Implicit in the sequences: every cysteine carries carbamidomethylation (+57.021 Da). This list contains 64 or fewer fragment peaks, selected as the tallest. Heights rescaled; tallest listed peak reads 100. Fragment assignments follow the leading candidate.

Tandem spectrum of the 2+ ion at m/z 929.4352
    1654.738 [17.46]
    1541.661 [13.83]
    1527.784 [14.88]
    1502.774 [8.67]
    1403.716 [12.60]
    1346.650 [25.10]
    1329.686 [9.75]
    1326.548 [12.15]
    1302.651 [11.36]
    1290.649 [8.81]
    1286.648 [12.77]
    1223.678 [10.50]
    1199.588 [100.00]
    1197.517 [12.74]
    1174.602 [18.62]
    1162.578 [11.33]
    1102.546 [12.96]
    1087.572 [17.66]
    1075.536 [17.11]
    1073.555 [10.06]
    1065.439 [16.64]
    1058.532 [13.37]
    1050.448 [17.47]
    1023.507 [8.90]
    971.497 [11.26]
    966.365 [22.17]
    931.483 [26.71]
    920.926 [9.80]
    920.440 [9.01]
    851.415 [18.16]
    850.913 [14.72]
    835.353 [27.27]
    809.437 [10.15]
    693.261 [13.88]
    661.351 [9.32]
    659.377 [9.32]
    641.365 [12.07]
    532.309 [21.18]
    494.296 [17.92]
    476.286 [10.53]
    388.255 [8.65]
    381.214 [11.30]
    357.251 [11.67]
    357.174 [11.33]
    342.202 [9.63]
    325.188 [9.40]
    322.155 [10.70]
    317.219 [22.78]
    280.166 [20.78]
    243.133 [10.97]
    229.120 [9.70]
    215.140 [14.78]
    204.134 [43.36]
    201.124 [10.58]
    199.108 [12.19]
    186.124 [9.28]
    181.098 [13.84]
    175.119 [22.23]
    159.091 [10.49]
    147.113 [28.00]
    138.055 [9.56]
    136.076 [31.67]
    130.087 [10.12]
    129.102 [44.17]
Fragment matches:
y1: 147.113
y2: 204.134
y3: 317.219
y4: 388.255
y6: 532.309
y7: 661.351
y10: 1023.507
y16²⁺: 850.913
b7: 835.353
b9: 1050.448
b10: 1197.517
b11: 1326.548
b14: 1541.661
b15: 1654.738
y1-H2O: 129.102
y1-NH3: 130.087
y2-H2O: 186.124
precursor-H2O²⁺: 920.440
precursor-NH3²⁺: 920.926
imm. Y: 136.076
y16²⁺ M+1: 851.415
Proposed sequence: [Acetyl]-DSGRDYVSQFEGSALGK, favoured, 65%
Measured neutral mass: 1856.856 Da

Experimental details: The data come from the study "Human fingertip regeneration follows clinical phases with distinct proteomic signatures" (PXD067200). Derived from Homo sapiens. The sample was digested using trypsin. Instrument of acquisition: Q Exactive HF.